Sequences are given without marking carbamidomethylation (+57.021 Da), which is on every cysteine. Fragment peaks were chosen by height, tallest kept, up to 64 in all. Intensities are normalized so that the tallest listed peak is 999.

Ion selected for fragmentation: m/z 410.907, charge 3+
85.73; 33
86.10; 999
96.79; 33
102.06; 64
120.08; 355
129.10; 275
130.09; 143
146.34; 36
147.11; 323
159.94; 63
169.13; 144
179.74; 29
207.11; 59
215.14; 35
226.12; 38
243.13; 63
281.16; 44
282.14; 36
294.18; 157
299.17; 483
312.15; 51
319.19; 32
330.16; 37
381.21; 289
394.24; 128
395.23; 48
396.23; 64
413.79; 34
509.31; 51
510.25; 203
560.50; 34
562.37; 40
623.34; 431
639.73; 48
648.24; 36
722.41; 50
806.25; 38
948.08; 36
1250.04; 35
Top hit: QGLLPVLESFK (high, 99%)
Bonds covered: 7 of 10 | Protein match: Apolipoprotein A-I (APOA1, P02647) | Precursor neutral mass: 1229.699 Da
Assigned peaks: 147.11 [y1] | 294.18 [y2] | 381.21 [y3] | 510.25 [y4] | 623.34 [y5] | 722.41 [y6] | 299.17 [b3] | 509.31 [b5] | 129.10 [y1-H2O] | 130.09 [y1-NH3] | 281.16 [b3-H2O] | 282.14 [b3-NH3] | 394.24 [b4-H2O] | 215.14 [internal LE-CO] | 243.13 [internal LE] | 312.15 [internal LES-H2O] | 330.16 [internal LES] | 86.10 [Imm-L/I] | 102.06 [Imm-E] | 120.08 [Imm-F]

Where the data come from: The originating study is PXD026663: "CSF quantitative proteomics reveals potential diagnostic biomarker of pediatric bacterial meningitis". Sample from Homo sapiens. Conditions of this sample: material: cerebrospinal fluid. The protease used was trypsin. Acquisition instrument: Q Exactive. These are deconvoluted peaks, so an ion of higher charge, the precursor included, can appear at its 1+ m/z.